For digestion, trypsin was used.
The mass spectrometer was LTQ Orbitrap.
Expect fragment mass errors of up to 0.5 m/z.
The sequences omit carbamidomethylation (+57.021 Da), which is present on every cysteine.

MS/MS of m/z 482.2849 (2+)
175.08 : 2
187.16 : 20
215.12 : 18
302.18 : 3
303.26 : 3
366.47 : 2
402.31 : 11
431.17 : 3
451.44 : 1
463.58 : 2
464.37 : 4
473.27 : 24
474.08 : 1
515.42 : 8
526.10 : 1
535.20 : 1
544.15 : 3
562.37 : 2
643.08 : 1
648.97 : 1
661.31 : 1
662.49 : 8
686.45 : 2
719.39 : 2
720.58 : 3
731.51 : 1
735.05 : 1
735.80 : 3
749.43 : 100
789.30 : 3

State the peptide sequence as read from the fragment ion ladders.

Charge 2+ and m/z 482.2849 put the neutral mass of the precursor at 962.555 Da.

y series, C-terminal end first, starting from the mass of water plus a proton (19.018):
y2 303.26: +284.24 = perhaps F + H, or H + M(+15.99), or K/Q + R (order unknown)
y3 402.31: +99.05 = V
y4 515.42: +113.11 = L/I
y5 662.49: +147.07 = F
y6 749.43: +86.94 = S
Taking the last y ion from MH+ leaves 214.13 = perhaps D + V, or L/I + T (order unknown)

b ions read from the N-terminal end; the starting point is a proton (1.007):
b2 215.12: +214.11 = perhaps D + V, or L/I + T (order unknown)
b3 302.18: +87.06 = S
b5 562.37: +260.19 = perhaps E + M, or F + L/I, or L/I + M(+15.99), or P + Y (order unknown)
b7 789.30: +226.93 = perhaps A + R, or K/Q + V, or L/I + N (order unknown)
Between the last b ion and the whole peptide (MH+ - H2O): 156.25 = R

The complement of y 303.26 lies 127.99 from b 789.30: K/Q

Together the steps give [214.11]SFLV(K/Q)R, with each open stretch written as its mass. Any L could be I.

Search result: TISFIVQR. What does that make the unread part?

214.11 Da is TI, whose residues add up to 214.132.
Calculated mass 962.555 Da; observed 962.555 Da.

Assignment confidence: 0.99
Assigned peaks: 303.26 [y2]; 402.31 [y3]; 515.42 [y4]; 662.49 [y5]; 749.43 [y6]; 215.12 [b2]; 302.18 [b3]; 562.37 [b5]; 789.30 [b7]; 431.17 [b4-H2O]; 544.15 [b5-H2O]; 187.16 [a2]; 473.27 [p-H2O++]